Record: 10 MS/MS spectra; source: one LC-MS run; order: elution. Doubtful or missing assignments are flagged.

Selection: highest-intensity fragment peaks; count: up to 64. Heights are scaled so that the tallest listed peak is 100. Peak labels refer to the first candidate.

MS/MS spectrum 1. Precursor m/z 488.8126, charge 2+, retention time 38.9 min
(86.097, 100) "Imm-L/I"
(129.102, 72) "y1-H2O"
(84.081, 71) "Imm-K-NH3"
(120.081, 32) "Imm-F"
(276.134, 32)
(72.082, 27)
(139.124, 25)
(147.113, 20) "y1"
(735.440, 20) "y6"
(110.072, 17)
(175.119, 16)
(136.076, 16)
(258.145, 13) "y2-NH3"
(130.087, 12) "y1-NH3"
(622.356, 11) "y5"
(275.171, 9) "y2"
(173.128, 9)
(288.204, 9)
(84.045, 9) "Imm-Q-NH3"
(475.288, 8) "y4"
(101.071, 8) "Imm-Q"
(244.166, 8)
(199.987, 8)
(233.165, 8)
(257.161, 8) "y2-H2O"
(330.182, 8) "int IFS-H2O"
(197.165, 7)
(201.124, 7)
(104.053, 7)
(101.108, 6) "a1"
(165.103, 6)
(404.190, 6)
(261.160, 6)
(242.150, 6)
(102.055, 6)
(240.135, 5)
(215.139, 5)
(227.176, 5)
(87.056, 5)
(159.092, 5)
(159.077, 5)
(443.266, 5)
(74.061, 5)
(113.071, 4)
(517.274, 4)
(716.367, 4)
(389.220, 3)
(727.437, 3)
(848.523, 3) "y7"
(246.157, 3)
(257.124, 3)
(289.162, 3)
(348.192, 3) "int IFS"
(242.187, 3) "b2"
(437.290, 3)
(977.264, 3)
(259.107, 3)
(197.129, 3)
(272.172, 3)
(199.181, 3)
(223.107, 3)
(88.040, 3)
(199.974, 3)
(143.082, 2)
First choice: KLIFSIQK
Chance of being right: 95%
Elemental formula: C47H81N11O11

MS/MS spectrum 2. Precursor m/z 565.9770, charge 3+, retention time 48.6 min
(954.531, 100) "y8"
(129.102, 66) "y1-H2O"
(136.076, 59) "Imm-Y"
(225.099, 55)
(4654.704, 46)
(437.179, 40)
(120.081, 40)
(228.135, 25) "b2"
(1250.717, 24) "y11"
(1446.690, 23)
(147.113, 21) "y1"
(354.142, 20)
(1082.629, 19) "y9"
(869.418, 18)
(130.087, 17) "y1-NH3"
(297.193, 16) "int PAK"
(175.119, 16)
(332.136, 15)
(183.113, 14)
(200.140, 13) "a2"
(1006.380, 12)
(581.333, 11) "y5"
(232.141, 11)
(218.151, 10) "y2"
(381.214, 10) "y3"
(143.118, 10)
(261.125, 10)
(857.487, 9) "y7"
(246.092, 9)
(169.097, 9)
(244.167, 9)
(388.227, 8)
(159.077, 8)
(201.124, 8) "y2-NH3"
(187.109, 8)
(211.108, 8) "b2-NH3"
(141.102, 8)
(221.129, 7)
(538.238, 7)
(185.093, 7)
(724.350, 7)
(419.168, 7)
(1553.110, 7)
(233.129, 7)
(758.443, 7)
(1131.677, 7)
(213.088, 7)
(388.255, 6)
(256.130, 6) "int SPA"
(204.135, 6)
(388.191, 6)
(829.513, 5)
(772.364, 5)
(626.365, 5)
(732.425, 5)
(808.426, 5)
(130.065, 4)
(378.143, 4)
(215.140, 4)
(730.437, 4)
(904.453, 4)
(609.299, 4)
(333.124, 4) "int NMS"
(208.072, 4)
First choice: INMSPAKPYISLYAK
Chance of being right: 99%
Elemental formula: C79H126N18O21S

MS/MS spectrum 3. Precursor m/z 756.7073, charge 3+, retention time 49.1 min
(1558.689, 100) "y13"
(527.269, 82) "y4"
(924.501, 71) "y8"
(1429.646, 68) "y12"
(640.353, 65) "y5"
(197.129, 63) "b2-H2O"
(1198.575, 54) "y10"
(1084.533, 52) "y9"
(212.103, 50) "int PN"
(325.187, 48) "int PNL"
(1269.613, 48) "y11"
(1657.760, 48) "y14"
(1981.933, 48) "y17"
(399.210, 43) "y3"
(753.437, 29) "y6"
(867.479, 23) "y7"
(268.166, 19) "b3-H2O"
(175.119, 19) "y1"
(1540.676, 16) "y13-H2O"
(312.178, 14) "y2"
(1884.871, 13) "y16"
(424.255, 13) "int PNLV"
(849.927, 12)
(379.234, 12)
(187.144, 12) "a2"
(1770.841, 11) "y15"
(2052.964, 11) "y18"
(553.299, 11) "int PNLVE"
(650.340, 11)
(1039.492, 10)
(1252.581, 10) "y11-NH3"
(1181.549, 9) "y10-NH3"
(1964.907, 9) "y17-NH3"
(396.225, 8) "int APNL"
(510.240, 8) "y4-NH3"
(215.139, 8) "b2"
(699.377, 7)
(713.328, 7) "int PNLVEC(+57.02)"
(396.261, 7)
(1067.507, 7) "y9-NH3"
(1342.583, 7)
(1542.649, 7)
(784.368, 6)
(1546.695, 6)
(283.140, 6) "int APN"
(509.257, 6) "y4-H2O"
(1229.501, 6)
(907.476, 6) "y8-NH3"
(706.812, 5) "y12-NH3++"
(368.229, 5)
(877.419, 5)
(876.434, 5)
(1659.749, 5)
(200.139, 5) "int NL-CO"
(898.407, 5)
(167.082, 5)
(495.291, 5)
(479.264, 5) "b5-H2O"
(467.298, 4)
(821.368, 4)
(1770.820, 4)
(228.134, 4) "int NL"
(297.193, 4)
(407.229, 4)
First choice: LTAPNLVEC(+57.02)ANC(+57.02)GNLIQSHR with an M+1 precursor
Chance of being right: 90%
Elemental formula: C93H155N31O31S2

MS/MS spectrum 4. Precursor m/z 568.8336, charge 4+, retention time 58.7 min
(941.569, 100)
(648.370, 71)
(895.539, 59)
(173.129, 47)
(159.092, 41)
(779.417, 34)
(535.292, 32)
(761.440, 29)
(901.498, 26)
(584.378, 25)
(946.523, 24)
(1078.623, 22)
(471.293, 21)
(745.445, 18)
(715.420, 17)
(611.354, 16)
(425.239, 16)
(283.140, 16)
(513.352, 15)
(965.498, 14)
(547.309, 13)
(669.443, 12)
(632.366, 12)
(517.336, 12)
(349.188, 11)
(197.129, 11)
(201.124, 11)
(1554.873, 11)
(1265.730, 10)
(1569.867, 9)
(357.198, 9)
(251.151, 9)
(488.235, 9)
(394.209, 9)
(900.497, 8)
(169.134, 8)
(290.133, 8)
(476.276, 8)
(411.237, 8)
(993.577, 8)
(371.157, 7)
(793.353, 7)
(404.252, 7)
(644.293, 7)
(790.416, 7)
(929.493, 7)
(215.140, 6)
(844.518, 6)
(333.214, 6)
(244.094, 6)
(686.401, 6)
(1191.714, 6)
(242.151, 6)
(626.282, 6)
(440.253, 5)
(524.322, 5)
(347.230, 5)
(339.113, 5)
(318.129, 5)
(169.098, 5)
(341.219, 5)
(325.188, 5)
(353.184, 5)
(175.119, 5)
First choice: no peptide assigned

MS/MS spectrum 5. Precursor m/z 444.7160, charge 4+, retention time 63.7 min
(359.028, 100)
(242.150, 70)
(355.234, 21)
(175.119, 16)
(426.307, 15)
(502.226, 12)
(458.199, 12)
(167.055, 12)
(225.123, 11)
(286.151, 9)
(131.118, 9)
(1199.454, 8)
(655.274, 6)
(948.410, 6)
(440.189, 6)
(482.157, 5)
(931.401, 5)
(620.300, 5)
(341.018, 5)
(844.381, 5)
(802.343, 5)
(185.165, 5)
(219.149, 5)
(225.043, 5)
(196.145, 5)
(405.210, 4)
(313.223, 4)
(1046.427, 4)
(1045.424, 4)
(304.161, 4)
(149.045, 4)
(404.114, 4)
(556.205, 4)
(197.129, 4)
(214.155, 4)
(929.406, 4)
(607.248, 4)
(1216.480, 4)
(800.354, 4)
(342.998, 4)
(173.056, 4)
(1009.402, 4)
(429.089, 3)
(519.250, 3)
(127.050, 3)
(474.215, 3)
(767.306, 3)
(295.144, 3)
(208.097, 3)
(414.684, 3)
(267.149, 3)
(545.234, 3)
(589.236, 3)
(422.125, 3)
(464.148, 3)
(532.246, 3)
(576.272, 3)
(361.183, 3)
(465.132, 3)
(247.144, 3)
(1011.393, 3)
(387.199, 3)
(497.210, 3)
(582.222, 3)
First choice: unassigned

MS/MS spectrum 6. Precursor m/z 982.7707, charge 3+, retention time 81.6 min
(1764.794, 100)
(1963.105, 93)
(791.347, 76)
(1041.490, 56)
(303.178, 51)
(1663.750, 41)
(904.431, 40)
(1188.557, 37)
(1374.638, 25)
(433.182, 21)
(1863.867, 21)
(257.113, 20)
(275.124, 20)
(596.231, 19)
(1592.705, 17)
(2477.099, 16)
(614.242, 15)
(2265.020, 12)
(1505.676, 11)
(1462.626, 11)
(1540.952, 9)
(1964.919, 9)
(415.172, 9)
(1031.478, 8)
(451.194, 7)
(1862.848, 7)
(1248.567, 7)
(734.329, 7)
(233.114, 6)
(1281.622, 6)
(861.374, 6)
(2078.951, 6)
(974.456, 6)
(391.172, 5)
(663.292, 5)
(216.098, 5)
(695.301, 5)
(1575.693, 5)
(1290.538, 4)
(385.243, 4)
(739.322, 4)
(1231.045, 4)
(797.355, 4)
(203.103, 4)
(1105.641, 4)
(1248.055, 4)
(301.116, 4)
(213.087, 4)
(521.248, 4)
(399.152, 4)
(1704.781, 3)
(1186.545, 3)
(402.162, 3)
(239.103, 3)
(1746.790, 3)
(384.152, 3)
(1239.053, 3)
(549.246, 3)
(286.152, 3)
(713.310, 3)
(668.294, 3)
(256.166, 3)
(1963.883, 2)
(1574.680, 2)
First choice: not identified

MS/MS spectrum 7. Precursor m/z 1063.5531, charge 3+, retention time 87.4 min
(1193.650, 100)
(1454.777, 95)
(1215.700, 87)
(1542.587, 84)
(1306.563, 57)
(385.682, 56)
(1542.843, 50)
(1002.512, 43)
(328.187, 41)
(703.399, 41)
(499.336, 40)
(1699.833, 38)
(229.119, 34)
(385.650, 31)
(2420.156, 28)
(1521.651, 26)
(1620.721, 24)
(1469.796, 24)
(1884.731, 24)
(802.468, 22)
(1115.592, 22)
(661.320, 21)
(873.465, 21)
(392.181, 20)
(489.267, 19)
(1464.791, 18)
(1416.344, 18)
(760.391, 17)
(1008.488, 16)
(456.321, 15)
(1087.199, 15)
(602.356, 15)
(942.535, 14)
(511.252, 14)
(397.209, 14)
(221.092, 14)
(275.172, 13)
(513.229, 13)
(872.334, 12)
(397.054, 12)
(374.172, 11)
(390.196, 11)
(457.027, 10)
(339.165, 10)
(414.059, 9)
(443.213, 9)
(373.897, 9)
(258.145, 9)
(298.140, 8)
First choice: no reliable match

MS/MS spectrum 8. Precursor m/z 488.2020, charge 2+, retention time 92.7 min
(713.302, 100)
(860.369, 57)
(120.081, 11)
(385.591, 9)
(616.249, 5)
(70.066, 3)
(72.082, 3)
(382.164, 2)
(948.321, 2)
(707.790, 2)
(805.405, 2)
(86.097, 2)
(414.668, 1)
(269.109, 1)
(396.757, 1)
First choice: not identified

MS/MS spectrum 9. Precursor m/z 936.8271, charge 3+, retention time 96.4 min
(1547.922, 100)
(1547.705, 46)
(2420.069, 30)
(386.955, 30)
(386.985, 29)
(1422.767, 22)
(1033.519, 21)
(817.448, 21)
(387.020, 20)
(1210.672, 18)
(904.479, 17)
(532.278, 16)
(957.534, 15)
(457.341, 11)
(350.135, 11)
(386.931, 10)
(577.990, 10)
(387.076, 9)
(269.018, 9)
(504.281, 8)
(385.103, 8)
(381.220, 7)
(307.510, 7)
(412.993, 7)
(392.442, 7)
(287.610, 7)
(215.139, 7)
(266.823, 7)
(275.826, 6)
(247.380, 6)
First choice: none found

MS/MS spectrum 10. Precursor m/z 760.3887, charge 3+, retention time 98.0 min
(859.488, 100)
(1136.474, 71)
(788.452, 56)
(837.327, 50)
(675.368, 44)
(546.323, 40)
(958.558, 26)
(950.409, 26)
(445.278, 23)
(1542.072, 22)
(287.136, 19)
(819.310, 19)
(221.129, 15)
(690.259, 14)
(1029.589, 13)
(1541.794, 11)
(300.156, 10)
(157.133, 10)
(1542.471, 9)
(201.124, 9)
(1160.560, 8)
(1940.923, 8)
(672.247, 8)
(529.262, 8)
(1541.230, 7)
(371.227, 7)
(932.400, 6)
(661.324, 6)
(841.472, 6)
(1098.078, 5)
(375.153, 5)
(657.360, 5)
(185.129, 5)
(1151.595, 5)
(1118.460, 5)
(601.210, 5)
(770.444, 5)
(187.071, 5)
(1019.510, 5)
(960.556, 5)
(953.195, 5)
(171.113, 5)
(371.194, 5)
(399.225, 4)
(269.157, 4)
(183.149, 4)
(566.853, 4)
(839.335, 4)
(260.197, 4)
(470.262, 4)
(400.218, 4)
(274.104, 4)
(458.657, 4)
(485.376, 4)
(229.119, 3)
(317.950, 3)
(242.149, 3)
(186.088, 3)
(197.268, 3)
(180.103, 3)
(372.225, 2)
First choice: no reliable match

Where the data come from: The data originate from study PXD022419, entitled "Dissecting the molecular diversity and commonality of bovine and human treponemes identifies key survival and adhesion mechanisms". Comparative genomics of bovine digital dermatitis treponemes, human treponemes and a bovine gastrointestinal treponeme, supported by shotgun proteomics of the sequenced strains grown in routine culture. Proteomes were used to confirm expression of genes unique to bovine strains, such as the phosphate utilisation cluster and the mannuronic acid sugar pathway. Sample conditions: organism: Treponema phagedenis; material: cell pellet. The protease used was trypsin. Recorded on Q Exactive.